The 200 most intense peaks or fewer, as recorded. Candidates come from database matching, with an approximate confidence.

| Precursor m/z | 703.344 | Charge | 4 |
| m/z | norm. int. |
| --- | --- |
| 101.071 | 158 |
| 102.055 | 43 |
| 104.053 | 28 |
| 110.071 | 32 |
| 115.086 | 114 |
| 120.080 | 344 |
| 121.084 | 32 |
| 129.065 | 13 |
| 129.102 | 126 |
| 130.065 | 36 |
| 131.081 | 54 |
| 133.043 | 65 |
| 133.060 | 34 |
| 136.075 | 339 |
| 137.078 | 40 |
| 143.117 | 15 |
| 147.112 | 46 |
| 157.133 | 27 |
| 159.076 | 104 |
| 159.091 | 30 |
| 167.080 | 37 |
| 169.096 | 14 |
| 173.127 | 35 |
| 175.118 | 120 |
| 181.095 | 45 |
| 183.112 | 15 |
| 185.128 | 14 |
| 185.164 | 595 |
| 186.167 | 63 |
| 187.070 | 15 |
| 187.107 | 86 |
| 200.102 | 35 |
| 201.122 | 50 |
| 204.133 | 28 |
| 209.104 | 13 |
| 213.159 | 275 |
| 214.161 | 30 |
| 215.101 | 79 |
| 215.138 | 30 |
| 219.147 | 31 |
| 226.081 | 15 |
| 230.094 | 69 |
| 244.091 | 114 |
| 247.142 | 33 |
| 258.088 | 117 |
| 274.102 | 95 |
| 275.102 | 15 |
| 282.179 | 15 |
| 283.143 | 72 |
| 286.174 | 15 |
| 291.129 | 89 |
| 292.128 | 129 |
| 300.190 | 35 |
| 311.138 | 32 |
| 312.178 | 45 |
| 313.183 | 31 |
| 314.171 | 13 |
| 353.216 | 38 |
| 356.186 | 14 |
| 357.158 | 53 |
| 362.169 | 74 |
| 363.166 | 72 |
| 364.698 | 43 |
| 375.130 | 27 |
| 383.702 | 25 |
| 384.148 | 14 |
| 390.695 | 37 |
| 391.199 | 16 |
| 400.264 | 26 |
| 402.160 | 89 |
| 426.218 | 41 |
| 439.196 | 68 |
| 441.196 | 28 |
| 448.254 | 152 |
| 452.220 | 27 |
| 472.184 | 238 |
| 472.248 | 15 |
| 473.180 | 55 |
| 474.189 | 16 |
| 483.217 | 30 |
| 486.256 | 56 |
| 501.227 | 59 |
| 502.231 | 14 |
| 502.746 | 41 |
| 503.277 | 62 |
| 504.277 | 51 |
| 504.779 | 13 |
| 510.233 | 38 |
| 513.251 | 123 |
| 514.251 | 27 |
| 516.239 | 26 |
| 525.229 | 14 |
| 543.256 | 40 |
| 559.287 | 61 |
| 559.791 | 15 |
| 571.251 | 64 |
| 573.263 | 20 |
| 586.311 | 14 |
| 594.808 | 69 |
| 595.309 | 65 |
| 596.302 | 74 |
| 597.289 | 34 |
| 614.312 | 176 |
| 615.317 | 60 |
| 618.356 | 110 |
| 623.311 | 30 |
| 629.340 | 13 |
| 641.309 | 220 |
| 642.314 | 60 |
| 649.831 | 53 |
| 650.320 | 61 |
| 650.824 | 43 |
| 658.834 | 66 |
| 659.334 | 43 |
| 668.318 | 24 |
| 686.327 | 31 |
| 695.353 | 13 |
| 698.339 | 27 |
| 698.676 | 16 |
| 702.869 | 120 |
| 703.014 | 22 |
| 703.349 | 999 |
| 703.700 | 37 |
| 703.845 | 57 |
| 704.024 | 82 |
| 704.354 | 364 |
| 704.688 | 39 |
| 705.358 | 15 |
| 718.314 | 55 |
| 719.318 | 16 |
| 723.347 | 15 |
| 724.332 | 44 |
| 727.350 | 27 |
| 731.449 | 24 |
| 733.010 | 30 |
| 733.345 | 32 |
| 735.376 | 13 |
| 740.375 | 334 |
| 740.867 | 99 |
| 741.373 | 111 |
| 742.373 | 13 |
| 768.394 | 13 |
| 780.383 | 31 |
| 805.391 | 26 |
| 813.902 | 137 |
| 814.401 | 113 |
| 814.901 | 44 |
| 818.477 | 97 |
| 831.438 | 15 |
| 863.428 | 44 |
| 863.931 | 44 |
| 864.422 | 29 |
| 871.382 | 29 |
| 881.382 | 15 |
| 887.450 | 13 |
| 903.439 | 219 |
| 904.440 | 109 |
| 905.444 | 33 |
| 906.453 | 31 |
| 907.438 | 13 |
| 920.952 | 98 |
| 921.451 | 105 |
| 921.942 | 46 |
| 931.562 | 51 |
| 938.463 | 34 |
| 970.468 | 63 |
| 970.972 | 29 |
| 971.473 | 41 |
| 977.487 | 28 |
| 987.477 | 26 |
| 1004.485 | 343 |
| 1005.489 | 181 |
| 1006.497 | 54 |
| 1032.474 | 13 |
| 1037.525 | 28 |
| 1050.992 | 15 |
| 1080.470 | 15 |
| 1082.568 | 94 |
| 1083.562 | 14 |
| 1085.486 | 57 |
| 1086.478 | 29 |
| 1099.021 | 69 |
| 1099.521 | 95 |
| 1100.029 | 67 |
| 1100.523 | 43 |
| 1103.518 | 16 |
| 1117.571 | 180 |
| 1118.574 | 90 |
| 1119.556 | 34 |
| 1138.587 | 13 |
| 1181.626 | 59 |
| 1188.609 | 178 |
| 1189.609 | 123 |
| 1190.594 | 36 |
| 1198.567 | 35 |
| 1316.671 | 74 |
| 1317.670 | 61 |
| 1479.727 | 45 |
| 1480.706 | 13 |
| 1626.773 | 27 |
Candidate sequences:
#1 VISADQPC[+57.0215]VDVFYQALTYVQSNHR	99%
Formula: C124H188N34O39S
Calculated mass: 2809.3494 Da
Backbone bonds with an ion: 19 of 23
Protein's organism: Homo sapiens
Interpreted peaks: Imm-Q (101.071); Imm-H (110.071); Imm-F (120.080); Imm-F isotope (121.084); internal-SA-CO (131.081); Imm-C(cam) (133.043); Imm-Y (136.075); Imm-Y isotope (137.078); internal-AL-CO (157.133); internal-SA (159.076); internal-IS-CO (173.127); y1 (175.118); internal-IS-H2O (183.112); internal-AL (185.128); a2 (185.164); a2 isotope (186.167); internal-AD (187.070); internal-VD-CO (187.107); internal-QA (200.102); internal-IS (201.122); b2 (213.159); b2 isotope (214.161); internal-VD (215.101); internal-LT (215.138); internal-VF-CO (219.147); internal-PC[+57.0215]-CO (230.094); internal-DQ (244.091); internal-VF (247.142); internal-PC[+57.0215] (258.088); internal-SAD (274.102); b3-H2O (282.179); internal-FY-CO (283.143); internal-ALT (286.174); internal-YQ (292.128); b3 (300.190); internal-FY (311.138); y2 (312.178); internal-QAL (313.183); internal-VDV (314.171); b4-H2O (353.216); internal-PC[+57.0215]V (357.158); internal-DVF (362.169); internal-YQA (363.166); internal-C[+57.0215]VD (375.130); internal-YVQ (391.199); internal-SADQ (402.160); y3 (426.218); internal-FYQ (439.196); y7++ (452.220); internal-PC[+57.0215]VD (472.184); b5 (486.256); y8++ (502.746); internal-FYQA (510.233); y4 (513.251); y4 isotope (514.251); internal-DVFY (525.229); y9++ (559.287); y9++ isotope (559.791); internal-PC[+57.0215]VDV (571.251); y10++ (594.808); y10++ isotope (595.309); b6-H2O (596.302); b6-NH3 (597.289); b6 (614.312); b6 isotope (615.317); y5 (641.309); y5 isotope (642.314); y11-H2O++ (649.831); y11-NH3++ (650.320); y11-NH3++ isotope (650.824); y11++ (658.834); y11++ isotope (659.334); internal-PC[+57.0215]VDVF (718.314); internal-PC[+57.0215]VDVF isotope (719.318); y6-NH3 (723.347); y18+++ (733.010); y18+++ isotope (733.345); y6 (740.375); y6 isotope (741.373); y6 2nd isotope (742.373); y13-NH3++ (805.391); y13++ (813.902); y13++ isotope (814.401); y13++ 2nd isotope (814.901); y14++ (863.428); y14++ isotope (863.931); y7 (903.439); y7 isotope (904.440); y7 2nd isotope (905.444); y7 3rd isotope (906.453); y15++ (920.952); y15++ isotope (921.451); b9 (970.468); b9 isotope (971.473); y8 (1004.485); y8 isotope (1005.489); y8 2nd isotope (1006.497); b10 (1085.486); y18++ (1099.021); y18++ isotope (1099.521); y18++ 2nd isotope (1100.029); y18++ 3rd isotope (1100.523); y9 (1117.571); y9 isotope (1118.574); y10 (1188.609); y10 isotope (1189.609); y11 (1316.671); y11 isotope (1317.670); y12 (1479.727)

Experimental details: The sample analysed here came from Homo sapiens. The sample: material: ejaculated spermatozoa. enzyme=trypsin. Fragmentation type: HCD.